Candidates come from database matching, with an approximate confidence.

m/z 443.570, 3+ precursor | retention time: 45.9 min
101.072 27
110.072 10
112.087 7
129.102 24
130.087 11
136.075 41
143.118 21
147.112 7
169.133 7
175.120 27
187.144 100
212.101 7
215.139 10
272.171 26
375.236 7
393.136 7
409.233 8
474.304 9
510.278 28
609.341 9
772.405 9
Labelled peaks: y1 175.120, y2 272.171, y3 409.233, y4 510.278, y5 609.341, y6 772.405, b2 215.139, a2 187.144, Imm-H 110.072, Imm-R-NH3 112.087, Imm-Y 136.075
Proposed peptides:
1. TIINDYVTHPR (99%)
Mods: none | Molecular formula: C59H93N17O18 | Matched intensity: 69% | Precursor neutral mass: 1327.688 Da

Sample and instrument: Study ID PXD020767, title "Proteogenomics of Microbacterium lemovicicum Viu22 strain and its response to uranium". Taxon: Microbacterium sp. LEw-1055. The sample was digested using trypsin. Data were collected on Q Exactive HF.